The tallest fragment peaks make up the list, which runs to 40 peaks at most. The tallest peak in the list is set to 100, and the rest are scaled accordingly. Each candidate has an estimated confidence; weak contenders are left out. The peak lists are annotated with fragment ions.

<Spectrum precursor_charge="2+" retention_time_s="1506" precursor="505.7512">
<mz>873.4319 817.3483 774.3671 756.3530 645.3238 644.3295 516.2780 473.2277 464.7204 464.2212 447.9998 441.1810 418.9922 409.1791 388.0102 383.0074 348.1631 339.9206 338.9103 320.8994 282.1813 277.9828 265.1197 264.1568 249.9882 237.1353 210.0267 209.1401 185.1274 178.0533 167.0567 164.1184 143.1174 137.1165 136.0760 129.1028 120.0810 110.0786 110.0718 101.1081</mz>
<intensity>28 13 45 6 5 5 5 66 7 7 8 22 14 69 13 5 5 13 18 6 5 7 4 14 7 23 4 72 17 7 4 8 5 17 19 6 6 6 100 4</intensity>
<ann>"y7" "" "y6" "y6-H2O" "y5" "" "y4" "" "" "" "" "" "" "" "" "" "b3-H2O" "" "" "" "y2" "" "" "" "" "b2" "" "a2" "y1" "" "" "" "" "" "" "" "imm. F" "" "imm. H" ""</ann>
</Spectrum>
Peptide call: HVEEFSPR[Label:13C(6)15N(4)]
Certainty: 99%
Molecular formula: C38[13C]6H65N9[15N]4O14 | Calculated monoisotopic mass: 1009.4857 Da | Precursor error: +2.2 ppm | Protein: DNA replication licensing factor MCM6 (MCM6, Q14566) | Neutral mass: 1009.488 Da | Order taken from the database: F5-S6

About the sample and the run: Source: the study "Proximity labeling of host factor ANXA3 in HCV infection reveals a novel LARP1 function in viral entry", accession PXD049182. Recorded for this sample: organism: Homo sapiens; hepatitis C virus; strain: Huh7.5; material: cell lysate streptavidin pull-down; extract: biotinylated proteins, streptavidin enrichment, in-gel trypsin digest. Protease for the digest: trypsin. Spectra were acquired by HCD fragmentation; the instrument was Q Exactive.